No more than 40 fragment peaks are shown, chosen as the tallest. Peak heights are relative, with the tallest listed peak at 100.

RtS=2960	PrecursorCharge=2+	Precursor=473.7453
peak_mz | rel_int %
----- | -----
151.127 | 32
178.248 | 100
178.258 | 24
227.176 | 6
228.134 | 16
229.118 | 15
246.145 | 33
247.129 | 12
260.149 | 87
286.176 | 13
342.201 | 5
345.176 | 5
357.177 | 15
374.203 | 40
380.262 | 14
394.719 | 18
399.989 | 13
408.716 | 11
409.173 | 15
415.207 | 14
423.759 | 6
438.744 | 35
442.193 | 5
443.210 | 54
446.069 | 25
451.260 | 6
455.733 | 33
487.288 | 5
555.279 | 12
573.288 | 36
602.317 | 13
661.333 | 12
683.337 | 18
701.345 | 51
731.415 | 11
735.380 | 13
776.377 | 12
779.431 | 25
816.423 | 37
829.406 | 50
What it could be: {"GLSSDLQQV": "high, 99%"}
Molecular formula: C39H67N11O16 | Calculated monoisotopic mass: 945.4767 Da | Intensity explained: 34% | Bond coverage: 6 of 8 | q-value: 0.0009 | Protein's organism: Homo sapiens | Order not fixed by the main ion series: G1-L2
Explained peaks: 701.345 b7 | 829.406 b8 | 374.203 y3 | 573.288 b6 | 246.145 y2 | 683.337 b7-H2O | 228.134 y2-H2O | 357.177 y3-NH3 | 229.118 y2-NH3 | 602.317 y5 | 555.279 b6-H2O | 776.377 y7 | 442.193 b5-H2O | 487.288 y4 | 345.176 b4

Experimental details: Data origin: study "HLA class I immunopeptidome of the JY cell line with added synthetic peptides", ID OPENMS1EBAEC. The sample material stems from Homo sapiens. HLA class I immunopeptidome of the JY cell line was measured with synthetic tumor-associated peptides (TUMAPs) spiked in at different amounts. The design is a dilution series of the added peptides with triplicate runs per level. Experimental condition: strain: JY cell line. Proteolytic digestion was not part of the sample preparation. Peptide fragmentation: CID.